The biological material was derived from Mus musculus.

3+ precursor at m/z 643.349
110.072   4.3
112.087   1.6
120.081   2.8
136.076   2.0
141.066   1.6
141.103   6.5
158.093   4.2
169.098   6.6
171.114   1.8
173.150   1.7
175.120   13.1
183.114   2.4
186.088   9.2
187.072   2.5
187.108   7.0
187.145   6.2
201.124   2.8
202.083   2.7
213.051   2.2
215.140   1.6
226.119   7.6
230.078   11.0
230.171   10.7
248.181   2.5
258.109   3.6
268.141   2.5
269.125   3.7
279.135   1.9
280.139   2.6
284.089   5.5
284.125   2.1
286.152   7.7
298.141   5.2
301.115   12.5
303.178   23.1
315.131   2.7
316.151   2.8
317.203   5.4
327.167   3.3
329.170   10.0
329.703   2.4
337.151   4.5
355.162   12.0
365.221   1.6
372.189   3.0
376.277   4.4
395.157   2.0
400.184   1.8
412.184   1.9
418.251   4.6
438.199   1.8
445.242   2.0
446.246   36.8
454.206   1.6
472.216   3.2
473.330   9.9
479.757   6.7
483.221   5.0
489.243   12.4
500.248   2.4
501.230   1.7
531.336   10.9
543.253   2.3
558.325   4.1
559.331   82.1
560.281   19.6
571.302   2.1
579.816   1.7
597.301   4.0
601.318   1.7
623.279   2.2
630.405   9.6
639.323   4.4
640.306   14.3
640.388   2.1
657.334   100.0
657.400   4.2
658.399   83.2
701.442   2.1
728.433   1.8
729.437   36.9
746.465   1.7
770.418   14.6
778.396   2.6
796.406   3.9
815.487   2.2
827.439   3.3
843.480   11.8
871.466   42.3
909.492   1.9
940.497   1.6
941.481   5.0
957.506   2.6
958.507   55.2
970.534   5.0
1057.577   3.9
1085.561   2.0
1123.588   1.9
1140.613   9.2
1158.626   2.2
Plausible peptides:
1. [+229.1629]-SELVANN[+0.9840]VTLPAGEQR	firm
Mods: a TMT 6/10/11-plex tag on the N-terminus and deamidation on N7 | Intensity explained: 85% | Protein's organism: Mus musculus | Observed mass: 1927.025 Da | Residues the ladder does not order: G13-E14
Identified fragments:
175.120  y1
303.178  y2
489.243  y4
560.281  y5
657.334  y6
329.170  y6^2+
770.418  y7
871.466  y8
970.534  y9
1085.561  y10
317.203  b1
446.246  b2
559.331  b3
658.399  b4
729.437  b5
843.480  b6
958.507  b7
1057.577  b8
1158.626  b9
158.093  y1-NH3
286.152  y2-NH3
472.216  y4-NH3
543.253  y5-NH3
639.323  y6-H2O
640.306  y6-NH3
640.388  b4-H2O
940.497  b7-H2O
941.481  b7-NH3
1140.613  b9-H2O
418.251  a2
531.336  a3
630.405  a4
701.442  a5
815.487  a6
141.103  int. PA-CO
169.098  int. PA
171.114  int. VA
183.114  int. VT-H2O
186.088  int. AN
187.072  int. GE
187.145  int. TL-CO
201.124  int. VT
202.083  int. NN[+0.9840]-CO
215.140  int. TL
226.119  int. PAG
230.078  int. NN[+0.9840]
258.109  int. EQ
298.141  int. N[+0.9840]VT-H2O
301.115  int. ANN[+0.9840]
315.131  int. GEQ
316.151  int. N[+0.9840]VT
355.162  int. PAGE
400.184  int. VANN[+0.9840]
483.221  int. PAGEQ
112.087  imm(R-NH3)
230.171  intact tag